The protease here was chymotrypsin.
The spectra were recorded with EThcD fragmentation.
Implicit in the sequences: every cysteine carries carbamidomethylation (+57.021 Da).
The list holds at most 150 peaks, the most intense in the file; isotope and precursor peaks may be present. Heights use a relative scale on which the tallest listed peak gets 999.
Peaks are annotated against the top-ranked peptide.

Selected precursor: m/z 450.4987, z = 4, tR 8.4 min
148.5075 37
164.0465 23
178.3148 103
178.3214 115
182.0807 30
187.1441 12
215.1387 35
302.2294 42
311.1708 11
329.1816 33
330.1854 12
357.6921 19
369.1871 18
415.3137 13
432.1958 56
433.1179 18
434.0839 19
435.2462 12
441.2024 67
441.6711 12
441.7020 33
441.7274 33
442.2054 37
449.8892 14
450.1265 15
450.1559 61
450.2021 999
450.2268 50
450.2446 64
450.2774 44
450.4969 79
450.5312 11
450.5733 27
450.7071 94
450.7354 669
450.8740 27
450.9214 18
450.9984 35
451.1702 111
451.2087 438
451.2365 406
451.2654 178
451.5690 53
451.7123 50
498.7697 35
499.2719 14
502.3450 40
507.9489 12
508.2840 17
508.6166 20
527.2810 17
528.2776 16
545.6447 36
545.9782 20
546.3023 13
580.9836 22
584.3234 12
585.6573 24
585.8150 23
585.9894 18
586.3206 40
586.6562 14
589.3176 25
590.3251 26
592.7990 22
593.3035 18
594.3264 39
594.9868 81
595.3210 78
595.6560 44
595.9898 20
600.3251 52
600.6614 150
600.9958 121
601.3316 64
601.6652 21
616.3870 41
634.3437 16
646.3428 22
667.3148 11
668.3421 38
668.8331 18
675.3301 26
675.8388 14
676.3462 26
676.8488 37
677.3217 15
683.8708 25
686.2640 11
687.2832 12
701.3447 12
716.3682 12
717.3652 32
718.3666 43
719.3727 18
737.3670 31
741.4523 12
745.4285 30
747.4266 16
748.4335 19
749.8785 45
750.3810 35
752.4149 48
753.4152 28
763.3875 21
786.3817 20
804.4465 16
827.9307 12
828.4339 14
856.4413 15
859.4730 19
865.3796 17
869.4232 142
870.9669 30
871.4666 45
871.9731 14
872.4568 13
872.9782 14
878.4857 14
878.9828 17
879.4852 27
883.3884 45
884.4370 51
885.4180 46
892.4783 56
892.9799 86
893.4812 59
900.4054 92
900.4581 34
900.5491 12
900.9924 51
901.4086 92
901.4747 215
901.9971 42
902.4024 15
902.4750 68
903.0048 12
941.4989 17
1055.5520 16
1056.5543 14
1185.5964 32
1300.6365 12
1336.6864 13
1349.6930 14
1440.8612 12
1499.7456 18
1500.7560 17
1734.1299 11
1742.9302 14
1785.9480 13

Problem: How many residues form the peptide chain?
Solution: A total of 15 residues.

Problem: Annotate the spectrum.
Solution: 182.08 y1 | 451.27 y3 | 701.34 y12^2 | 435.25 z3 | 634.34 z5 | 747.43 z6 | 804.45 z7 | 941.50 z8 | 1055.55 z9 | 528.28 z9^2 | 749.88 z13^2 | 827.93 z14^2 | 302.23 c2 | 415.31 c3 | 502.35 c4 | 616.39 c5 | 745.43 c6 | 859.47 c7 | 498.77 c8^2 | 527.28 c9^2 | 507.95 c13^3 | 545.64 c14^3 | 748.43 z6+H | 1056.55 z9+H | 1185.60 z10+H | 450.50 parent^4 | 600.33 parent^3 | 499.27 c8^2 iso1 | 508.28 c13^3 iso1 | 508.62 c13^3 iso2 | 545.98 c14^3 iso1 | 750.38 z13^2 iso1 | 828.43 z14^2 iso1

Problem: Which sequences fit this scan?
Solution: KRLSNENHGIAQRIY
Posterior probability: 0.99